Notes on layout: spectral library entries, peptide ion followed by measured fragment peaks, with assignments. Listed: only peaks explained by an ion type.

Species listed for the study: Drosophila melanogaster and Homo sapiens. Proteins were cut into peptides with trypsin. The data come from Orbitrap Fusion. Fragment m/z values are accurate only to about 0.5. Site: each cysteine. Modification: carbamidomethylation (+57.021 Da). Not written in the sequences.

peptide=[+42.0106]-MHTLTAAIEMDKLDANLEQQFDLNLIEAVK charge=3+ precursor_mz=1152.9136
147.10|562 (y1)
317.04|351 (y3)
412.12|999 (b3)
446.12|389 (y4)
559.21|345 (y5)
672.14|550 (y6)
697.20|439 (b6)
768.19|839 (b7)
899.45|772 (y8)
956.05|352 (b17^2)
1010.38|393 (b9)
1101.43|503 (y19^2)
1161.53|753 (y10)
Confidence: near certain, 99%

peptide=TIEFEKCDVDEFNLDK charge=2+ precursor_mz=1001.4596
119.98|199 (imm F)
129.07|438 (y1-H2O)
147.05|330 (y1)
187.14|999 (a2)
215.15|540 (b2)
244.09|146 (y2-H2O)
262.13|390 (y2)
344.15|433 (b3)
375.14|327 (y3)
463.16|120 (a4)
473.19|139 (b4-H2O)
489.20|255 (y4)
491.17|232 (b4)
620.23|120 (b5)
636.20|197 (y5)
747.25|136 (y6-H2O or y12-H2O^2)
748.25|142 (b6 or y6-NH3)
756.46|130 (y12^2)
765.40|143 (y6)
829.89|218 (y13^2)
894.48|464 (y14^2)
979.46|169 (y8)
980.27|132 (y8+i)
992.47|301 (p-H2O^2)
1023.35|167 (b8)
1094.42|120 (y9)
Confidence: near certain, 99%